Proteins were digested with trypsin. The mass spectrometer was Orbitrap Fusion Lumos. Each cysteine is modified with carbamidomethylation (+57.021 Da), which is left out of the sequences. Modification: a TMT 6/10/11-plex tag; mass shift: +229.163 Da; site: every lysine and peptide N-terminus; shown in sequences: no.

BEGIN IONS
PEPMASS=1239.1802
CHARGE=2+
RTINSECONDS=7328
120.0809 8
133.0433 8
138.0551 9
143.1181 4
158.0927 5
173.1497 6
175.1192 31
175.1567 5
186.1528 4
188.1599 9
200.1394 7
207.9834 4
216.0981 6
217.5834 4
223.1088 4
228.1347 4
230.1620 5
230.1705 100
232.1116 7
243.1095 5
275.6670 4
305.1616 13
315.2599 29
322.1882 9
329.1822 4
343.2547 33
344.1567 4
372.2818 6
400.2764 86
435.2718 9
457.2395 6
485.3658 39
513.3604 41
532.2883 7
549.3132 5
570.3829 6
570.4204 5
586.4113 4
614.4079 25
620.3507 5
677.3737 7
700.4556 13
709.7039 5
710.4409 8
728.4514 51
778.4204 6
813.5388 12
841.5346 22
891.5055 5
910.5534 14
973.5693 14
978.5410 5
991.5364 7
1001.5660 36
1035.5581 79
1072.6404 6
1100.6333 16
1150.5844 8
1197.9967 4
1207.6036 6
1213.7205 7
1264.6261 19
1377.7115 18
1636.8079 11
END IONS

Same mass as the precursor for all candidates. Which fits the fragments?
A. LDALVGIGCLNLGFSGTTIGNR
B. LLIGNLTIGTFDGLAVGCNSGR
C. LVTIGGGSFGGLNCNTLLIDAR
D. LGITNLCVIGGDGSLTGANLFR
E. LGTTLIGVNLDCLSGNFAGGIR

Select D (LGITNLCVIGGDGSLTGANLFR). Matching b and y ions: 2 for A, 2 for B, 2 for C, 24 for D and 5 for E.

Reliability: 99%
Peaks accounted for:
230.1705,whole tag
400.2764,b2
1035.5581,y10
728.4514,b5
513.3604,b3
485.3658,a3
1001.5660,b7
343.2547,b1
175.1192,y1
315.2599,a1
614.4079,b4
841.5346,b6
1264.6261,y13
1377.7115,y14
1100.6333,b8
973.5693,a7
700.4556,a5
305.1616,y2-NH3
813.5388,a6
1636.8079,y16
435.2718,y3
322.1882,y2
120.0809,imm. F
710.4409,b5-H2O
133.0433,imm. C(cam)
1150.5844,y11
677.3737,y6
200.1394,int. NL-CO
1213.7205,b9
532.2883,y4-NH3
216.0981,int. TN
372.2818,a2
778.4204,y7
1072.6404,a8
1207.6036,y12
549.3132,y4
891.5055,y8
158.0927,y1-NH3
620.3507,y5
243.1095,int. GAN
978.5410,y9
228.1347,int. NL
586.4113,a4
344.1567,int. TGAN
329.1822,int. ITN